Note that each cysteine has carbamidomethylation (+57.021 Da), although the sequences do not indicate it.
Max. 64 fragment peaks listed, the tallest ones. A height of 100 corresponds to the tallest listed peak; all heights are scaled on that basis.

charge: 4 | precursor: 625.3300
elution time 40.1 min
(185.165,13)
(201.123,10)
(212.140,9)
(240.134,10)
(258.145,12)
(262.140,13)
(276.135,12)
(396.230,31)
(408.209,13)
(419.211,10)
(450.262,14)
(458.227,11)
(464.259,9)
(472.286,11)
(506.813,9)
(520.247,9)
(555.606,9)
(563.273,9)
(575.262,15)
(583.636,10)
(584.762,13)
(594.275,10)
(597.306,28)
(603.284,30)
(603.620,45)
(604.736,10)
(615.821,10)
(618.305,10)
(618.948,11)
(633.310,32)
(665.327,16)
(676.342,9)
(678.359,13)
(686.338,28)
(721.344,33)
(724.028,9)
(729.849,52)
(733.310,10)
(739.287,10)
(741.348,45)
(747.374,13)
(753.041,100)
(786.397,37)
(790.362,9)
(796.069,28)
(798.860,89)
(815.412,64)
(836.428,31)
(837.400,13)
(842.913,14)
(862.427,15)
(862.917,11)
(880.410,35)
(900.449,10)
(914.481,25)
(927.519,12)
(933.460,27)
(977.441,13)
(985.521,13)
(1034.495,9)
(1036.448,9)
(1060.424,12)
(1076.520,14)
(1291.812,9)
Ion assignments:
678.359,y5
815.412,y6
408.209,y6^2
914.481,y7
985.521,y8
665.327,y11^2
729.849,y12^2
786.397,y13^2
900.449,y15^2
686.338,y17^3
753.041,y19^3
927.519,b8
464.259,b8^2
258.145,y2-17
721.344,y12-17^2
What it could be:
  IKAEEKEVIENTEAVHQQFQK | 0.99
Organism: Homo sapiens | Observed mass: 2497.291 Da

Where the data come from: Source organism: Homo sapiens. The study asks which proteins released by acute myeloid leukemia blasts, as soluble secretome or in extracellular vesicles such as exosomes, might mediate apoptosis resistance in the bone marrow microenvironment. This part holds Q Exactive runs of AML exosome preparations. Experimental condition: material: exosomes (extracellular vesicles) from AML blasts; clinical group: acute myeloid leukemia; method: LC-MS/MS, Q Exactive. Digested with trypsin. The technique used to fragment the peptides was HCD.